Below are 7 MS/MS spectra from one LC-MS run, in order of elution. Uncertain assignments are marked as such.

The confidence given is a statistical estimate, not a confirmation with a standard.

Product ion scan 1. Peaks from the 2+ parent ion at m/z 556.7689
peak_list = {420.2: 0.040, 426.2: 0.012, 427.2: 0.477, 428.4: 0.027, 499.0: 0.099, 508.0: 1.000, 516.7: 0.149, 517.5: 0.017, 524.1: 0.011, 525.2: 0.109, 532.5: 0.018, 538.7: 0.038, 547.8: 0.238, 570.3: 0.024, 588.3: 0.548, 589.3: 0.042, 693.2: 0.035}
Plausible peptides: {"[TMT6plex]-GGT[Phospho]PAGSTR": "90%"}
Mods: a TMT 6/10/11-plex tag on the N-terminus and phosphorylation on T3; Bond coverage: 2 of 8
Fragment ions:
420.2: y4+
427.2: b3-H3PO4+
508.0: parent-H3PO4++
525.2: b3+
547.8: parent-H2O++
570.3: y6-H2O+
588.3: y6+
589.3: y6+ isotope
693.2: b5+

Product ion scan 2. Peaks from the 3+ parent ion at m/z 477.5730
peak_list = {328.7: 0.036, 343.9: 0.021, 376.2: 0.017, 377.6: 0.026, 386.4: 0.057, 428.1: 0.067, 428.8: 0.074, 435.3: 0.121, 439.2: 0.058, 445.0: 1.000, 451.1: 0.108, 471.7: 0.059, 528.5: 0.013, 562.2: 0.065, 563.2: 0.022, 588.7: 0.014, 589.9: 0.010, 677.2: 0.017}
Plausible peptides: {"[TMT6plex]-K[TMT6plex]S[Phospho]DGENSR": "90%"}
Mods: a TMT 6/10/11-plex tag on the N-terminus, a TMT 6/10/11-plex tag on K1 and phosphorylation on S2; Bond coverage: 2 of 7
Fragment ions:
328.7: b2-H3PO4++
377.6: b2++
386.4: b3-H3PO4++
435.3: b3++
445.0: parent-H3PO4+++
471.7: parent-H2O+++
562.2: y5+
563.2: y5+ isotope
677.2: y6+

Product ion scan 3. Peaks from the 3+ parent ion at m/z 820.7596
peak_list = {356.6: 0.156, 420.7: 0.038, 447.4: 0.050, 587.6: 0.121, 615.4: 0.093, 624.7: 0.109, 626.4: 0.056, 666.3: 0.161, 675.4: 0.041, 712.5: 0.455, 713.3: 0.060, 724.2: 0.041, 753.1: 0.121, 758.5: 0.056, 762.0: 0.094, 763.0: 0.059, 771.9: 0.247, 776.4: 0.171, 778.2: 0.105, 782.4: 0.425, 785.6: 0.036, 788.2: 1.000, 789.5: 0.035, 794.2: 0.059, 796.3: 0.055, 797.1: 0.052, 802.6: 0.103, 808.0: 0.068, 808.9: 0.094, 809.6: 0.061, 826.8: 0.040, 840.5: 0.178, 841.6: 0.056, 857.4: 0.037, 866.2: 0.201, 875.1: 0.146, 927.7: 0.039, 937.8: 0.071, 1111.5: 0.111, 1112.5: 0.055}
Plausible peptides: {"[TMT6plex]-NSRPSS[Phospho]PVNTPSSQPPAAK[TMT6plex]": "45%", "[TMT6plex]-NSRPSSPVNT[Phospho]PSSQPPAAK[TMT6plex]": "45%", "[TMT6plex]-NSRPS[Phospho]SPVNTPSSQPPAAK[TMT6plex]": "5%"}
Localization is not certain.
Fragment ions, assuming the first:
356.6: y5++
447.4: y2+
615.4: y4+
624.7: b9++
626.4: b10-H3PO4++
666.3: b4-H2O+ or b10-H2O++
712.5: y5+
713.3: y5+ isotope
753.1: y13-H2O++
758.5: b12-H2O++
762.0: y13++ or b13-H3PO4++
788.2: parent-H3PO4+++
796.3: y14-H3PO4++
840.5: y6+ or b6-H3PO4+
866.2: b14-H2O++
875.1: b14++
927.7: y7+
1111.5: y9+
1112.5: y9+ isotope

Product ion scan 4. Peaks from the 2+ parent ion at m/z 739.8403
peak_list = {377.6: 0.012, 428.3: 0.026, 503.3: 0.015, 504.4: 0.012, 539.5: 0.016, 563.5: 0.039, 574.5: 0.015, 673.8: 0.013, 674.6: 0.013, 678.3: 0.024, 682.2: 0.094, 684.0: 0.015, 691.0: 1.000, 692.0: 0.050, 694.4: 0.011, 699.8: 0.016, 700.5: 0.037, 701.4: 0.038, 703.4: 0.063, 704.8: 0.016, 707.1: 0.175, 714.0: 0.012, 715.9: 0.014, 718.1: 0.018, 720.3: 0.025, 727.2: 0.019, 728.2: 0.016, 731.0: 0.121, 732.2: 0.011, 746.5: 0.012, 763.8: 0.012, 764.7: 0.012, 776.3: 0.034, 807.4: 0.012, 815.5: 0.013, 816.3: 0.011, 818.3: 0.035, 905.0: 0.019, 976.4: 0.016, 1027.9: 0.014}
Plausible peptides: {"[TMT6plex]-TYS[Phospho]DEASQLR": "70%", "[TMT6plex]-T[Phospho]YSDEASQLR": "20%"}
Localization is not certain.
Fragment ions, assuming the first:
563.5: b3-H3PO4+
678.3: b4-H3PO4+
691.0: parent-H3PO4++
703.4: y6+
731.0: parent-H2O++
776.3: b4+
807.4: b5-H3PO4+
818.3: y7+

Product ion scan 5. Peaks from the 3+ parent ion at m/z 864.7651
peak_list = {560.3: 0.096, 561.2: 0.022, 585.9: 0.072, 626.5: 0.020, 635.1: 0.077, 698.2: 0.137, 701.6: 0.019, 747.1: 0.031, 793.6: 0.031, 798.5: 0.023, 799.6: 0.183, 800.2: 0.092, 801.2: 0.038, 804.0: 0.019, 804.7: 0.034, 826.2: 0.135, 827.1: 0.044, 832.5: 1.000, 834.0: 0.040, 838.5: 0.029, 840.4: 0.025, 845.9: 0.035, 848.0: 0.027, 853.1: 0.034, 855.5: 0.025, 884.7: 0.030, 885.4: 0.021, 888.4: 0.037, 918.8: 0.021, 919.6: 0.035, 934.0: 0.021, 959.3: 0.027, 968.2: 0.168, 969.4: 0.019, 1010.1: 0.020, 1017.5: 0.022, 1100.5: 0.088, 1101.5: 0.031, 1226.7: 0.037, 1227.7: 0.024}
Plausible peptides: {"[TMT6plex]-TEEVLSPDGS[Phospho]PSK[TMT6plex]S[Phospho]PSK[TMT6plex]": "80%", "[TMT6plex]-TEEVLSPDGSPS[Phospho]K[TMT6plex]S[Phospho]PSK[TMT6plex]": "5%", "[TMT6plex]-TEEVLSPDGS[Phospho]PS[Phospho]K[TMT6plex]SPSK[TMT6plex]": "5%"}
Localization is not certain.
Fragment ions, assuming the first:
560.3: y3+
585.9: y7-H3PO4++
698.2: y9-H3PO4++
747.1: y9++
832.5: parent-H3PO4+++
853.1: y11++
884.7: b13-H3PO4++
888.4: b6+
968.2: b14-H3PO4++
1100.5: b8+
1101.5: b8+ isotope
1226.7: b10-H3PO4+
1227.7: b10-H3PO4+ isotope

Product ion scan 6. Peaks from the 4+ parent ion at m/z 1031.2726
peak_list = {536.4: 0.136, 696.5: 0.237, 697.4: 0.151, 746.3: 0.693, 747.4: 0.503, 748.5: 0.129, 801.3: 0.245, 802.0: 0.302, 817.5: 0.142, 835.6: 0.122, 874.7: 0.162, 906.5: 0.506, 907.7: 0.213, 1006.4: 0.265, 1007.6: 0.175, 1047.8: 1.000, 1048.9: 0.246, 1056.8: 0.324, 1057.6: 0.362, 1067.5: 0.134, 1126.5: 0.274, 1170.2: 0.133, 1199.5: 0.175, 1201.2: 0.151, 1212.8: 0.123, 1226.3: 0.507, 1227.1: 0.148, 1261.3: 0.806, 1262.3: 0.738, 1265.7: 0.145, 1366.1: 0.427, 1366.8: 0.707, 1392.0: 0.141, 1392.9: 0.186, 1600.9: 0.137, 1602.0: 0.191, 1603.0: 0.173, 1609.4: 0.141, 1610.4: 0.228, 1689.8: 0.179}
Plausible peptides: {"[TMT6plex]-SPSVSPDRGSTPTS[Phospho]PYSVPQIAPLPSSTLC[Carbamidomethyl]PIC[Carbamidomethyl]K[TMT6plex]": "15%", "[TMT6plex]-SPSVS[Phospho]PDRGSTPTSPYSVPQIAPLPSSTLC[Carbamidomethyl]PIC[Carbamidomethyl]K[TMT6plex]": "15%", "[TMT6plex]-S[Phospho]PSVSPDRGSTPTSPYSVPQIAPLPSSTLC[Carbamidomethyl]PIC[Carbamidomethyl]K[TMT6plex]": "10%", "[TMT6plex]-SPSVSPDRGST[Phospho]PTSPYSVPQIAPLPSSTLC[Carbamidomethyl]PIC[Carbamidomethyl]K[TMT6plex]": "5%"}
Localization is not certain.
Fragment ions, assuming the first:
536.4: y2+
696.5: y10++
746.3: y4+
801.3: y12++
906.5: y5+
907.7: y5+ isotope
1056.8: b18++
1199.5: b10+
1261.3: b22++
1366.1: b24++ or b25-H3PO4++
1602.0: y12+
1603.0: y12+ isotope

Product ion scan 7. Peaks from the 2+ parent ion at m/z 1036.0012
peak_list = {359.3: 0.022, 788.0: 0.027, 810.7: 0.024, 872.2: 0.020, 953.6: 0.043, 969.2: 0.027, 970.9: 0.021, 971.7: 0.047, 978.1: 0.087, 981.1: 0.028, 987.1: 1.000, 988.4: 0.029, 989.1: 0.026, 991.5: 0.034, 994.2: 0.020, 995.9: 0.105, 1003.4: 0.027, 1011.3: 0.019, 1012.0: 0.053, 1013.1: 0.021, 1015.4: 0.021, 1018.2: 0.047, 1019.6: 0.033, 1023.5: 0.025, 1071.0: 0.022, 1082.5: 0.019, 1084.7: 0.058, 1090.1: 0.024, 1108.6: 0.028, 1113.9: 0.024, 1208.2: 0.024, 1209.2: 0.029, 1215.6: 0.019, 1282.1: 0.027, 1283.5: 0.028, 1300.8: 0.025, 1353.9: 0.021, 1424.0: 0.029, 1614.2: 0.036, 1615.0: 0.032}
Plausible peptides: {"[TMT6plex]-TGLEELVLSEMNS[Phospho]PSR": "80%"}
Fragment ions:
359.3: y3+
953.6: b7-H2O+
971.7: b7+
987.1: parent-H3PO4++
1082.5: y9-H2O+
1084.7: b8+
1300.8: b10+

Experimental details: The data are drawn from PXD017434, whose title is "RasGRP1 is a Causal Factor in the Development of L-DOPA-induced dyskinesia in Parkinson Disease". In terms of species, the sample is from Mus musculus. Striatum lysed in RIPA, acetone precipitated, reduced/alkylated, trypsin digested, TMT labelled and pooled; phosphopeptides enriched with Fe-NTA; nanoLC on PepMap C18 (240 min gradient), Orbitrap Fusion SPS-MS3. Sample details: material: striatum; treatment: L-DOPA; extract: phosphopeptide enrichment (Fe-NTA). The proteins underwent trypsin digestion. Spectra were recorded on Orbitrap Fusion using CID fragmentation. Fragments were measured at unit resolution, so match them within 0.5 m/z.